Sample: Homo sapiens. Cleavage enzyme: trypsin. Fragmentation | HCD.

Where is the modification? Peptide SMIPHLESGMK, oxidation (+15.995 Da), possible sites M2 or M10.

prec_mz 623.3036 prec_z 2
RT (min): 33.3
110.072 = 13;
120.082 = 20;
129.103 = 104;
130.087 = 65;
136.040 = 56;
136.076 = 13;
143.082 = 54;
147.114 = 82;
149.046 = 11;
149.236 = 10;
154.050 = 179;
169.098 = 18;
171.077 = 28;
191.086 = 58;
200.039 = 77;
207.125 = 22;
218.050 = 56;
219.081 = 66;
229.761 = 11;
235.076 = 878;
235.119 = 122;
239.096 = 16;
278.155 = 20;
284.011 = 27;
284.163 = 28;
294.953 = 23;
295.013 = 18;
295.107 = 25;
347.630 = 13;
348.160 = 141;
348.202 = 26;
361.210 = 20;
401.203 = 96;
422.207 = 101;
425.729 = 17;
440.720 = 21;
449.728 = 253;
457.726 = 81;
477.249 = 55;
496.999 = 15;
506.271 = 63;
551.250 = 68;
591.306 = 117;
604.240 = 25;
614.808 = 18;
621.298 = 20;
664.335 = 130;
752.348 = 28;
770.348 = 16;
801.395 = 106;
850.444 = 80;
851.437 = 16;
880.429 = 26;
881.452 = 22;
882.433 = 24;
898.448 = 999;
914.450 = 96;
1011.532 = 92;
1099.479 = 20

The evidence from b2 at 235.076, y8^2 at 449.728 and y8 at 898.448 fits M2 and not M10. M2 is the site: SM(ox)IPHLESGMK.

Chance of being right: 99%
Ions assigned:
ion	m/z
imm. H	110.072
y1-18	129.103
y1-17	130.087
y1	147.114
b2-64	171.077
internal-PH-28	207.125
b2	235.076
internal-PH	235.119
y2	278.155
b3-64	284.163
b3	348.160
internal-IPH	348.202
y7^2	401.203
y4	422.207
y8-18^2	440.720
y8^2	449.728
internal-PHLE	477.249
y9^2	506.271
y5	551.250
precursor-64^2	591.306
internal-PHLESG	621.298
y6	664.335
y7	801.395
y8-18	880.429
y8	898.448
y9	1011.532